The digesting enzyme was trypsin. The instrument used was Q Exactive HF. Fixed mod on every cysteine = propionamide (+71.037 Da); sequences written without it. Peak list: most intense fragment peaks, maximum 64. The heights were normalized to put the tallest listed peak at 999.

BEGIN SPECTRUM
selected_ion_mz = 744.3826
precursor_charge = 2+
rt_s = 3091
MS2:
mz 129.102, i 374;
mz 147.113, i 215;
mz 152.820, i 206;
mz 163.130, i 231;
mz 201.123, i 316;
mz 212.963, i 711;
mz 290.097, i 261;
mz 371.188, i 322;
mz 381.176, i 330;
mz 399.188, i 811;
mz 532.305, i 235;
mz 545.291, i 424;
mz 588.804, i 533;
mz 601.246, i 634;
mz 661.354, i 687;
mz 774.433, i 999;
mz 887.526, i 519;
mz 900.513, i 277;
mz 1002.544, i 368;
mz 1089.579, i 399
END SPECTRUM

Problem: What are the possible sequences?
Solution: {"[Gln->pyro-Glu]-QSLSSDIIEEQKK": "confident"}

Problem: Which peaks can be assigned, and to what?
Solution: 129.10 is y1-H2O; 147.11 is y1; 201.12 is internal SL; 290.10 is internal SSD; 381.18 is b4-H2O; 399.19 is b4; 532.31 is y4; 545.29 is y9^2+; 588.80 is y10^2+; 601.25 is b6; 661.35 is y5; 774.43 is y6; 887.53 is y7; 1002.54 is y8; 1089.58 is y9

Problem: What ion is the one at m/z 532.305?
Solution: The signal at m/z 532.305 is annotated y4: the last 4 residues (EQKK), charge 1+.

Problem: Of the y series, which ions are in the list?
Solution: y1, y4, y5, y6, y7, y8, y9 and y10.

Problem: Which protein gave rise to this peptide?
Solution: Ribosyldihydronicotinamide dehydrogenase [quinone] (NQO2, Q3SZT2), residues 79 to 91.

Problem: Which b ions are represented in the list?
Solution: b4 and b6.